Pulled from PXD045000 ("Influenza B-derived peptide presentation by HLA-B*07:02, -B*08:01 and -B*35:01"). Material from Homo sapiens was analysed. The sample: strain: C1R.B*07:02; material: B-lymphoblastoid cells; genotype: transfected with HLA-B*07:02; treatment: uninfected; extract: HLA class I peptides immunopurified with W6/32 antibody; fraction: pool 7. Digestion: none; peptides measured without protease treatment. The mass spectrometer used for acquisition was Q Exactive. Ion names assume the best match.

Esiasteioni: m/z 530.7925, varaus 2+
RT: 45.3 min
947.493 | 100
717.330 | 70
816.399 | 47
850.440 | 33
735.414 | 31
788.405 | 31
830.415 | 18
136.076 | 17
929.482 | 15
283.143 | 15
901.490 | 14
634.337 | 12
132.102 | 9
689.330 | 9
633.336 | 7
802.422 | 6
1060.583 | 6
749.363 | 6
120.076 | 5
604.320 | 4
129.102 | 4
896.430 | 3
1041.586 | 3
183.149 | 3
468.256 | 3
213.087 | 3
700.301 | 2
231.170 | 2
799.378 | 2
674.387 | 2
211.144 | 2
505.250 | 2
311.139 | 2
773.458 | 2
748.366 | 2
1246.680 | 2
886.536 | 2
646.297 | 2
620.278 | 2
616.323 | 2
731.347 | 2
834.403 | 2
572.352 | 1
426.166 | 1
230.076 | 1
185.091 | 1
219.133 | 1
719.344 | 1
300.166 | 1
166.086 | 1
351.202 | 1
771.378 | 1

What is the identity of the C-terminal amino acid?
Leucine or isoleucine, written L/I.

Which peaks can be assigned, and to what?
| m/z | ion |
|---|---|
| 132.10 | y1 |
| 231.17 | y2 |
| 572.35 | y5 |
| 735.41 | y6 |
| 850.44 | y7 |
| 947.49 | y8 |
| 211.14 | b2 |
| 830.42 | b7 |
| 929.48 | b8 |
| 183.15 | a2 |
| 802.42 | a7 |
| 901.49 | a8 |
| 1060.58 | parent |
| 185.09 | int PD-CO |
| 213.09 | int PD |
| 505.25 | int YRNA |
| 646.30 | int PDYRN |
| 717.33 | int PDYRNA |
| 136.08 | Y immonium |

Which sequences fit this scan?
IPDYRNAVI
Confidence: 99%

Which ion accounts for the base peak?
m/z 947.493, ion y8, the last 8 residues (PDYRNAVI), charge 1+.

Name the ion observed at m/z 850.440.
m/z 850.440 corresponds to y7, i.e. the last 7 residues (DYRNAVI), charge 1+.

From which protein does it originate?
Phosphoribosyl pyrophosphate synthase-associated protein 2 (PRPSAP2, O60256), residues 177 to 185.

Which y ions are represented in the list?
y1, y2, y5, y6, y7 and y8.